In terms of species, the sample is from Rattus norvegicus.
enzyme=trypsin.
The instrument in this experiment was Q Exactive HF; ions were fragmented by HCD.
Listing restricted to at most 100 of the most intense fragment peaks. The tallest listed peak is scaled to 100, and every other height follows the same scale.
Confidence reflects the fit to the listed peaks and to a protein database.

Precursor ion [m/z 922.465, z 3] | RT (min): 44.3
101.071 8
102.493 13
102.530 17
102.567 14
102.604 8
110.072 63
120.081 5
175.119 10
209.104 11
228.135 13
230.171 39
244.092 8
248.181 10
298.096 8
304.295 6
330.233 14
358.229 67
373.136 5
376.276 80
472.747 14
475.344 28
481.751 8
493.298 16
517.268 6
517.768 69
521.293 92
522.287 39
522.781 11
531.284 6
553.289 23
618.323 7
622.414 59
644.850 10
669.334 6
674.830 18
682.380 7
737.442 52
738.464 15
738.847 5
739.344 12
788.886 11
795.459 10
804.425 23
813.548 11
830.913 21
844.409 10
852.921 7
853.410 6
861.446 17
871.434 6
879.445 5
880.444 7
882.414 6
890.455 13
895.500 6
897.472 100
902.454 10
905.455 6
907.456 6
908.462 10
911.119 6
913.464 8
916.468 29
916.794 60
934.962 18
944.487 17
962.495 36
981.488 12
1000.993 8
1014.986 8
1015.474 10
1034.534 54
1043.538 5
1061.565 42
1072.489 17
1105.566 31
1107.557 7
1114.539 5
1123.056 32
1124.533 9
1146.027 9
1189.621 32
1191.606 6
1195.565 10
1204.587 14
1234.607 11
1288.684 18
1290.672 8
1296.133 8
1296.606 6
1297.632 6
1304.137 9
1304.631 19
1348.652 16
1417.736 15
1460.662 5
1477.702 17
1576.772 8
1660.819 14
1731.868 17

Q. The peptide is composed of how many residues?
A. The peptide is 19 residues long.

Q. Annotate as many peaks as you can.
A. [(376.276, "y_1 +K[+229.1629]"), (475.344, "y_2 +V"), (622.414, "y_3 +F"), (737.442, "y_4 +D"), (897.472, "y_5 +C[+57.0215]"), (1034.534, "y_6 +H"), (517.768, "y_6 2+"), (1105.566, "y_7 +A"), (553.289, "y_7 2+"), (1234.607, "y_8 +E"), (1348.652, "y_9 +N"), (674.830, "y_9 2+"), (1477.702, "y_10 +E"), (739.344, "y_10 2+"), (1576.772, "y_11 +V"), (788.886, "y_11 2+"), (852.921, "y_12 2+ +Q"), (902.454, "y_13 2+ +V"), (981.488, "y_15 2+ +GT"), (1123.056, "y_17 2+ +PW"), (1204.587, "y_18 2+ +Y"), (358.229, "b_1 +[+229.1629]-Q"), (521.293, "b_2 +Y"), (804.425, "b_4 +PW"), (861.446, "b_5 +G"), (962.495, "b_6 +T"), (1061.565, "b_7 +V"), (1189.621, "b_8 +Q"), (1288.684, "b_9 +V"), (1417.736, "b_10 +E"), (1660.819, "b_12 +NE"), (1731.868, "b_13 +A"), (934.962, "b_14 2+ +H"), (1014.986, "b_15 2+ +C[+57.0215]"), (1072.489, "b_16 2+ +D"), (1146.027, "b_17 2+ +F"), (1195.565, "b_18 2+ +V"), (880.444, "y_5-NH3"), (1460.662, "y_10-NH3"), (1114.539, "y_17-NH3 2+"), (944.487, "b_6-H2O"), (330.233, "a_1"), (493.298, "a_2"), (916.468, "prec-H2O 3+"), (916.794, "prec-NH3 3+"), (209.104, "int(AH)"), (228.135, "int(VQ)"), (244.092, "int(EN)"), (298.096, "int(HC[+57.0215])"), (373.136, "int(ENE)"), (669.334, "int(PWGTVQ)"), (101.071, "immonium Q"), (110.072, "immonium H"), (120.081, "immonium F"), (230.171, "intact tag")]

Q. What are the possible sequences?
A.
1) [+229.1629]-QYPWGTVQVENEAHC[+57.0215]DFVK[+229.1629] (almost certain, 99%)

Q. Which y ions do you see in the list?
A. y1, y2, y3, y4, y5, y6, y7, y8, y9, y10, y11, y12, y13, y15, y17 and y18.

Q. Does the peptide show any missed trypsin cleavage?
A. None.

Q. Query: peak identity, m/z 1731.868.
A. m/z: 1731.868 | Ion: b_13 | Description: the first 13 residues (QYPWGTVQVENEA), charge 1+